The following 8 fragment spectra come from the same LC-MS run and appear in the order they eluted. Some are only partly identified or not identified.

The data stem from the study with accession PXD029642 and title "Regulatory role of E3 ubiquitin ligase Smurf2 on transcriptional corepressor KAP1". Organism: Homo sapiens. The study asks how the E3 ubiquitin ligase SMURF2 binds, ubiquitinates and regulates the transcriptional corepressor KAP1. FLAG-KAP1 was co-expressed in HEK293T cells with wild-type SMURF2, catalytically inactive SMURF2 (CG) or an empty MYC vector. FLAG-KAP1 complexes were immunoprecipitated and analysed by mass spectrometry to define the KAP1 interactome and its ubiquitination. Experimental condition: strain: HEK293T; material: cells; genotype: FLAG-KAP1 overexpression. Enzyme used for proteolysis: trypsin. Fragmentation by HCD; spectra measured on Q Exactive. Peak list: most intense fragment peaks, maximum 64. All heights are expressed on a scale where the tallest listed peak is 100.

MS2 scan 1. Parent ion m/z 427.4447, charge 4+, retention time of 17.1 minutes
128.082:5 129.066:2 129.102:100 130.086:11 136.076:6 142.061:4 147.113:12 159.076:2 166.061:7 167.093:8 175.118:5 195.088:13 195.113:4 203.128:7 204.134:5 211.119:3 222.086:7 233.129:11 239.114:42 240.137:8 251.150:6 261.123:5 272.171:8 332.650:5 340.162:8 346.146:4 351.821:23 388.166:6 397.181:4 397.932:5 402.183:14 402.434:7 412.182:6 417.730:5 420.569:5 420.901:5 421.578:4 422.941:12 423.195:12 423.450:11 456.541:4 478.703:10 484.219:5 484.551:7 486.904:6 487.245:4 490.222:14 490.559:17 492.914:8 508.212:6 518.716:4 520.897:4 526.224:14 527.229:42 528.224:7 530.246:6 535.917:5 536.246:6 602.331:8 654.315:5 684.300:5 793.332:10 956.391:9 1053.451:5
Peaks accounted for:
129.102  y1-H2O
130.086  y1-NH3
136.076  immonium Y
147.113  y1
159.076  int TG
204.134  y2
211.119  a2
233.129  int PY-CO
239.114  b2
261.123  int PY
340.162  b3
388.166  y7-H2O(2+)
397.181  b4
402.183  y14(4+)
402.434  y14(4+)+i
422.941  p-H2O(4+)
423.195  p-NH3(4+)
423.450  p-NH3(4+)+i
456.541  y12(3+)
478.703  y8(2+)
490.222  y13(3+)
490.559  y13(3+)+i
508.212  b5-H2O
518.716  y9-NH3(2+)
520.897  b14(3+)
526.224  b5
527.229  y9(2+)
535.917  y14(3+)
536.246  y14(3+)+i
654.315  b6
684.300  y12(2+)
793.332  y7
956.391  y8
1053.451  y9
Proposed peptide: THTGEKPYT[-18.0106]C[+57.0215]SVC[+57.0215]GK (toss-up); THTGEKPYTC[+57.0215]S[-18.0106]VC[+57.0215]GK (toss-up)
Neutral mass: 1705.750 Da

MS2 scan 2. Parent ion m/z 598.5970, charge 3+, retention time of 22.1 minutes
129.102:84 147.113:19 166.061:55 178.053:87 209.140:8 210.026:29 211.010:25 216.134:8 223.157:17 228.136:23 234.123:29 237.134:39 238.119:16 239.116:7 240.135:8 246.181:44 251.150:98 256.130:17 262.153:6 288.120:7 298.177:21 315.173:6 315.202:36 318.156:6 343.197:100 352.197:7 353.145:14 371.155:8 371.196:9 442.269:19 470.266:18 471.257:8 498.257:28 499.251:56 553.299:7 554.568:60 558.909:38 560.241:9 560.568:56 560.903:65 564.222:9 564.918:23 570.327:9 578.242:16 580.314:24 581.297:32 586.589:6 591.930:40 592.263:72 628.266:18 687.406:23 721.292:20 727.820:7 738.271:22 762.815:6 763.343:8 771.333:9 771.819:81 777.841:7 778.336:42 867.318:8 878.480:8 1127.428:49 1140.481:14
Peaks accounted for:
223.157  a2
251.150  b2
288.120  int TGE
352.197  b3
560.568  y14(3+)
560.903  y14(3+)+i
564.222  y9(2+)
578.242  y5
592.263  p-H2O(3+)
628.266  y10(2+)
721.292  y12(2+)
738.271  y6
762.815  y13-H2O(2+)
771.819  y13(2+)
867.318  y7
1127.428  y9
Proposed peptide: IHTGEKPYEC[+57.0215]GEC[+57.0215]GR via the M+1 peak (near certain)
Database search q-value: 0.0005 | Neutral mass: 1792.769 Da (M+1 peak)

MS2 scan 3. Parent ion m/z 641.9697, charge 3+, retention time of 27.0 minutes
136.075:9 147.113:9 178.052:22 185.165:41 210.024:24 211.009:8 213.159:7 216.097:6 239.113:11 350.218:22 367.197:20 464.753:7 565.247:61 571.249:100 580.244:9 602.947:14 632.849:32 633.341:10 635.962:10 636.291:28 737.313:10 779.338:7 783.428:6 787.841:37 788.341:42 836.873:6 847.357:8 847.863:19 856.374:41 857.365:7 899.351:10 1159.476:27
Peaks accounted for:
136.075  immonium Y
147.113  y1
185.165  a2
213.159  b2
239.113  int HT
350.218  b3
367.197  y3
571.249  y14(3+)
580.244  y9(2+)
635.962  p-H2O(3+)
636.291  p-NH3(3+)
737.313  y12(2+)
779.338  y13-NH3(2+)
787.841  y13(2+)
788.341  y13(2+)+i
847.357  y14-H2O(2+)
847.863  y14-NH3(2+)
856.374  y14(2+)
899.351  y7
1159.476  y9
Proposed peptide: VIHTGEKPYNC[+57.0215]EEYGK (very likely)
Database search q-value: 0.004 | Neutral mass: 1922.887 Da

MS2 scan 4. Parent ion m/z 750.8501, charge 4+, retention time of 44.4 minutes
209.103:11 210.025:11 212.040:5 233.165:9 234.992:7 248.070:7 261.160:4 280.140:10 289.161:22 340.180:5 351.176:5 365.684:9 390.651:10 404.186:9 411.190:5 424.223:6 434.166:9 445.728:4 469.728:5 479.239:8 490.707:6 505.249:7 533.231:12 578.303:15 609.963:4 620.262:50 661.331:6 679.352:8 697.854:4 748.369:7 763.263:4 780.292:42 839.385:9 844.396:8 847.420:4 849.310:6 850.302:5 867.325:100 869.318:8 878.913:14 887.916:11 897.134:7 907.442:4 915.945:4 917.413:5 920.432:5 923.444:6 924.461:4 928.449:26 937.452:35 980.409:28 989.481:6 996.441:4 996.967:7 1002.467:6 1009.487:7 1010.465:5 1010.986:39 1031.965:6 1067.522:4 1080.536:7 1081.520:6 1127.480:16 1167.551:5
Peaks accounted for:
209.103  b2
233.165  int FL-CO
248.070  int SC[+57.0215]
261.160  int FL
280.140  b3
289.161  y2
340.180  b7(2+)
351.176  b4
390.651  y6(2+)
404.186  y3
411.190  b8-H2O(2+)
434.166  y7(2+)
469.728  b9(2+)
479.239  b5
490.707  y8(2+)
505.249  b10(2+)
533.231  y4
578.303  b6
620.262  y5
679.352  b7
763.263  y6-NH3
780.292  y6
839.385  b8
844.396  b16(2+)
849.310  y7-H2O
850.302  y7-NH3
867.325  y7
878.913  b17-H2O(2+)
887.916  b17(2+)
917.413  y15(2+)
920.432  b9-H2O
928.449  b18-H2O(2+)
937.452  b18(2+)
980.409  y8
996.441  y17(2+)
1002.467  b19-NH3(2+)
1009.487  b10
1010.986  b19(2+)
1031.965  y18(2+)
1067.522  b20(2+)
1127.480  y9
1167.551  b12
Proposed peptide: AHAAQVTC[+57.0215]VAASPHK[+43.0058]DSVFLSC[+57.0215]SEDNR (very likely)
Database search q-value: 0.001 | Neutral mass: 2999.371 Da

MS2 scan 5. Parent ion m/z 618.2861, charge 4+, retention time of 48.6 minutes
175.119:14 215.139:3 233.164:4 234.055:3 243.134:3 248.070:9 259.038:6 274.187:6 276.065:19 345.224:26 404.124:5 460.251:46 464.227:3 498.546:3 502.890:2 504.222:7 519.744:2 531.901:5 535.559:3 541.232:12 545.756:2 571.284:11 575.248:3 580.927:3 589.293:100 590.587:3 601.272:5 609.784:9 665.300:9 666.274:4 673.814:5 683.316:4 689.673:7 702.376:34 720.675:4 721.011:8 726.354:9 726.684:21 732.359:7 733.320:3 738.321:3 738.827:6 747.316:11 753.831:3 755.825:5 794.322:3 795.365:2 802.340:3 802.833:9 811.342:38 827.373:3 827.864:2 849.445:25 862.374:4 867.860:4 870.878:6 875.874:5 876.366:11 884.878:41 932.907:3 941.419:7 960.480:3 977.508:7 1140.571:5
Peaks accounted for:
175.119  y1
215.139  int LE-CO
243.134  int LE
248.070  a2
274.187  y2
276.065  b2
345.224  y3
404.124  b3
460.251  y4
498.546  b12(3+)
541.232  b13(3+)
571.284  y5-H2O
589.293  y5
689.673  y17(3+)
702.376  y6
732.359  y18(3+)
747.316  b12(2+)
802.340  b13-H2O(2+)
802.833  b13-NH3(2+)
811.342  b13(2+)
849.445  y7
875.874  b14-H2O(2+)
876.366  b14-NH3(2+)
884.878  b14(2+)
932.907  b15-NH3(2+)
941.419  b15(2+)
960.480  y8-NH3
977.508  y8
1140.571  y9
Proposed peptide: DC[+57.0215]QLN[-17.0265]AHKDHQYQFLEDAVR (toss-up); DC[+57.0215]QLNAHKDHQ[-17.0265]YQFLEDAVR (long shot)
Neutral mass: 2469.115 Da

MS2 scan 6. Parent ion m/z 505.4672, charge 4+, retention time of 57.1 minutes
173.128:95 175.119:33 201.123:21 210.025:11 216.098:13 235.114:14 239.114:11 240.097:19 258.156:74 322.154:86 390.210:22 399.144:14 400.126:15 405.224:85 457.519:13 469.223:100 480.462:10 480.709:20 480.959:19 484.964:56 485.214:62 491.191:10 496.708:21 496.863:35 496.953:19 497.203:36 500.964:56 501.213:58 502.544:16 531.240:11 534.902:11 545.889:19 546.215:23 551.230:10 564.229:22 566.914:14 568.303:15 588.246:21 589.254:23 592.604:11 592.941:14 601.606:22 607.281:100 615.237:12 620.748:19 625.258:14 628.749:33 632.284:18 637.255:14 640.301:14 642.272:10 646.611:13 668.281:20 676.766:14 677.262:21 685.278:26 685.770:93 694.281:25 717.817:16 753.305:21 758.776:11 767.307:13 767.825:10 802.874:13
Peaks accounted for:
175.119  y1
235.114  y3(2+)
239.114  b2-H2O
240.097  b2-NH3
258.156  y2-CH4SO
322.154  y2
399.144  b3-H2O
400.126  b3-NH3
405.224  y3-CH4SO
469.223  y3
500.964  p-H2O(4+)
501.213  p-NH3(4+)
534.902  y12(3+)
546.215  b4-H2O
588.246  y13(3+)
620.748  y9(2+)
628.749  b10-NH3(2+)
632.284  y4
685.278  b11-H2O(2+)
685.770  b11-NH3(2+)
694.281  b11(2+)
767.307  b12-NH3(2+)
Proposed peptide: QQC[+57.0215]FSKDIVENYFM[+15.9949]R and a calcium ion in place of two protons (+37.947 Da), position not fixed by the fragments (very likely)
Neutral mass: 2017.840 Da

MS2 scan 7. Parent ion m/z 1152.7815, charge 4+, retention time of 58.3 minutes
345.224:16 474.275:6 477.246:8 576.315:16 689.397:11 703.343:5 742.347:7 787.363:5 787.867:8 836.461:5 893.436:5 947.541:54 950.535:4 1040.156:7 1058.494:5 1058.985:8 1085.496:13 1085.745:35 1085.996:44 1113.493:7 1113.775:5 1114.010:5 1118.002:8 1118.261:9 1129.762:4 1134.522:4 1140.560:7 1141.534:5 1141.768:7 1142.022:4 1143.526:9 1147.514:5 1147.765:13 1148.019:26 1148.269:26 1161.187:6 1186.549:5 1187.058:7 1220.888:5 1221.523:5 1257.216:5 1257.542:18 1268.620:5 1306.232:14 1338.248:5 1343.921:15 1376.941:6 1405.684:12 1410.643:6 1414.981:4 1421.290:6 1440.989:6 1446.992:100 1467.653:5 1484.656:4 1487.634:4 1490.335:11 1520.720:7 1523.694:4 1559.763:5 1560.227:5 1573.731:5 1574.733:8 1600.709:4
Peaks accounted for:
345.224  y3
477.246  b4
576.315  b5
689.397  b6
703.343  y11(2+)
836.461  b7
893.436  y14(2+)
1040.156  y25(3+)
1085.496  y35(4+)
1085.745  y35(4+)+i
1085.996  y35(4+)+2i
1140.560  y9
1147.514  p-H2O(4+)
1147.765  p-NH3(4+)
1148.019  p-NH3(4+)+i
1148.269  p-NH3(4+)+2i
1186.549  y19(2+)
1187.058  y19(2+)+i
1257.216  y30(3+)
1257.542  y30(3+)+i
1268.620  y10
1306.232  y31(3+)
1343.921  y32(3+)
1376.941  y33(3+)
1405.684  y11
1446.992  y35(3+)
1487.634  b12
1520.720  y12
1559.763  y25(2+)
1600.709  b26(2+)
Proposed peptide: HEPLVLFC[+57.0215]ESC[+57.0215]DTLTC[+57.0215]RDC[+57.0215]QLNAHKDHQYQFLEDAVR via the M+3 peak (likely); HEPLVLFC[+57.0215]ESC[+57.0215]DTLTC[+57.0215]RDC[+57.0215]QLN[+0.9840]AHKDHQYQFLEDAVR via the M+2 peak (long shot)
Neutral mass: 4607.097 Da (M+3 peak)

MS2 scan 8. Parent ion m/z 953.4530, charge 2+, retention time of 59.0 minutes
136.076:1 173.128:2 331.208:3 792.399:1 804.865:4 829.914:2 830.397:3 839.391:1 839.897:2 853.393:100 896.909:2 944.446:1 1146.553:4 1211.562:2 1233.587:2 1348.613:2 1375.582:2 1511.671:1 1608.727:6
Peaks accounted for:
136.076  immonium Y
173.128  a2
331.208  y3
792.399  y7
804.865  y14(2+)
839.391  b8-H2O
853.393  y15(2+)
896.909  y16(2+)
944.446  p-H2O(2+)
1146.553  y10
1233.587  y11
1348.613  y12
1511.671  y13
1608.727  y14
Proposed peptide: LSPPYS[+27.9949]SPQEFAQDVGR (very likely)
Neutral mass: 1904.891 Da